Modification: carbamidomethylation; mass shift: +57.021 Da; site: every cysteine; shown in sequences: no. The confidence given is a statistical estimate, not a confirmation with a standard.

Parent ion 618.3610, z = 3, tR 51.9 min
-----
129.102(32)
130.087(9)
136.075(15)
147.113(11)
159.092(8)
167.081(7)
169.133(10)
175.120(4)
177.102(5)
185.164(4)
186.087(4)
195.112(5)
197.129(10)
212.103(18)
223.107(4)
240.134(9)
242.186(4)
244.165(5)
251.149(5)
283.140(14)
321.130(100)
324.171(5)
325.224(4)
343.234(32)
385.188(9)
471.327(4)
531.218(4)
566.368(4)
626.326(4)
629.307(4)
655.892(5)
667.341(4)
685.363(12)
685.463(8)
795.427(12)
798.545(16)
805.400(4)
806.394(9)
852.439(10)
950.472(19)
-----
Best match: PNAFLFDHLLTLKPVK
Confidence: 99%
Elemental formula: C90H141N21O21
Error: +0.0 ppm
Intensity explained: 35%
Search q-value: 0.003
Source protein: Eukaryotic translation initiation factor 3 subunit M (EIF3M, Q7L2H7)
Protein's organism: Homo sapiens
Precursor neutral mass: 1852.061 Da
Interpreted peaks: 129.102: y1-H2O+, 343.234: y3+, 212.103: b2+, 798.545: y7+, 283.140: b3+, 147.113: y1+, 130.087: y1-NH3+, 685.463: y6+, 655.892: y11++, 626.326: b11-H2O++, 325.224: y3-H2O+, 471.327: y4+

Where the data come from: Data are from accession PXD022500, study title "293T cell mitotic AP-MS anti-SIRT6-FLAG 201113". Organism: Homo sapiens. Conditions of this sample: strain: HEK293T; material: cells; treatment: paclitaxel (mitotic arrest); time: mitosis; medium: DMEM with 10% fetal bovine serum; extract: anti-FLAG immunoprecipitation, in-gel digest. Proteins were proteolysed with trypsin. The peptide ions were fragmented by HCD; the mass spectrometer was Q Exactive HF.